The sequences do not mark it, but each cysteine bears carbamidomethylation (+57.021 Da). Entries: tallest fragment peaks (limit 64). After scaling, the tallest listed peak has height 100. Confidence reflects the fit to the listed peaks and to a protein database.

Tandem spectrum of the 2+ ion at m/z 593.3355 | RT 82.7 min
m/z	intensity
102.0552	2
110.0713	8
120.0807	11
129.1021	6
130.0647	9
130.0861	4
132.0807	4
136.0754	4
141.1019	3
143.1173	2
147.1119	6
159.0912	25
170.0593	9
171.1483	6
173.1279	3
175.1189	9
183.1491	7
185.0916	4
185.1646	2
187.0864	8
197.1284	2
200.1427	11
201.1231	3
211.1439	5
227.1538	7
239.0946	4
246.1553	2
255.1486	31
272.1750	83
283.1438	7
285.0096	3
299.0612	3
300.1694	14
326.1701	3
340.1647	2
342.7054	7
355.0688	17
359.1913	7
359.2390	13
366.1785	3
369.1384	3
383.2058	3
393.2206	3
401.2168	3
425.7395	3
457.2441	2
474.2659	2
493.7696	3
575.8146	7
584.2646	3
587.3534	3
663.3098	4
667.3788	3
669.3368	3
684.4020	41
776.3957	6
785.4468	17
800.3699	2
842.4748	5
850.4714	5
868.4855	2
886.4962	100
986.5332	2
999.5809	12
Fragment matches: {"y8": 886.50, "a2": 272.18, "y6": 684.40, "immonium W": 159.09, "y7": 785.45, "b2": 300.17, "y3": 359.24, "y9": 999.58, "y1": 175.12, "y6++": 342.71, "internal PL-CO": 183.15, "internal PL": 211.14, "b3": 401.22, "y5": 587.35, "internal PLD": 326.17, "b3-H2O": 383.21, "y6-NH3": 667.38, "y4": 474.27, "y4-NH3": 457.24, "y2": 246.16, "y8-H2O": 868.49}
Best hit: WITTPLDIAR (99%)
Modified residues: none | Error: +0.9 ppm | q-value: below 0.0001

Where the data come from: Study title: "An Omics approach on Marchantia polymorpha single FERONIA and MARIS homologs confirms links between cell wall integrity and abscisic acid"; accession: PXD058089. Organism of origin: Marchantia polymorpha. Experimental condition: run type: fraction series; material: thallus with rhizoids; pooled conditions: Tak-1, Tak-2, Mpfer-1, Mpmri-1; extract: strong cation exchange fractionation; fraction: SCX fraction 8. Digestion was done with trypsin. Mass spectrometer Q Exactive Plus, fragmentation HCD.